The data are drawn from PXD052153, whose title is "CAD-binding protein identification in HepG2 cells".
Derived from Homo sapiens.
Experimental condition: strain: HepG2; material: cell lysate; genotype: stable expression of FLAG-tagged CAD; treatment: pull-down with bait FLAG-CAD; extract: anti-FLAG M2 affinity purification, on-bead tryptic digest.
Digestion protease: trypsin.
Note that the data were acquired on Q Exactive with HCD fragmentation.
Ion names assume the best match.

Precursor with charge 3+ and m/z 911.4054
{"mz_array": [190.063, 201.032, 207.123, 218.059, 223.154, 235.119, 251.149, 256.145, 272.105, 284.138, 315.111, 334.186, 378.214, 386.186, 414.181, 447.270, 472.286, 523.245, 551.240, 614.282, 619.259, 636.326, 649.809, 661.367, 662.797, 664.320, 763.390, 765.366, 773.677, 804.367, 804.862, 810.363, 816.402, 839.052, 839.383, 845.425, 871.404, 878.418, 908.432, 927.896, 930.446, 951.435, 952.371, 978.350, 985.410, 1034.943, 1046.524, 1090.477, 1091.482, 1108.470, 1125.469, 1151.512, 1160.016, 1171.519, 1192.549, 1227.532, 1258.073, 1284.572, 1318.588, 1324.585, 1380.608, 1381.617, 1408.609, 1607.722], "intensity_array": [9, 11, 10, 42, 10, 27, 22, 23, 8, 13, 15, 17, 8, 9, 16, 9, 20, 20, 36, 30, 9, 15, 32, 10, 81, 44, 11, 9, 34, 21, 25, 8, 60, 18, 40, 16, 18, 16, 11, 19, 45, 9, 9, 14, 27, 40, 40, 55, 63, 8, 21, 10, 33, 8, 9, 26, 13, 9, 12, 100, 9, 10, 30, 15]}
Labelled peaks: y4 (472.286) | y7 (816.402) | y8 (930.446) | y9 (1090.477) | y10 (1227.532) | y11 (1324.585) | y11(2+) (662.797) | y13 (1607.722) | y13(2+) (804.367) | y15(2+) (927.896) | y16(2+) (985.410) | y17(2+) (1034.943) | y18(2+) (1091.482) | y19(2+) (1160.016) | y21(2+) (1258.073) | y21(3+) (839.052) | b2 (218.059) | b3 (315.111) | b4 (414.181) | b5 (551.240) | b6 (664.320) | b7 (763.390) | b8 (878.418) | b10 (1125.469) | b12 (1408.609) | y19-17(2+) (1151.512) | a2 (190.063) | a4 (386.186) | a5 (523.245) | a6 (636.326) | a12 (1380.608) | internal PH-28 (207.123) | internal HL-28 (223.154) | internal PH (235.119) | internal HL (251.149) | internal PW-28 (256.145) | internal PW (284.138) | internal PVH (334.186) | internal PVHL (447.270) | internal PVHLVD (661.367) | y13(2+) 13C (804.862) | y21(3+) 13C (839.383) | a12 13C (1381.617)
Rank 1: GC[+57.0215]PVHLVDSC[+57.0215]PWPHC[+57.0215]NPSC[+57.0215]PTVR (confidence 99%)
Error: +2.5 ppm
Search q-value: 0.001
Protein match: Palmitoleoyl-protein carboxylesterase NOTUM (NOTUM, Q6P988)
Residues: 431-453
Organism: Homo sapiens
Measured neutral mass: 2731.194 Da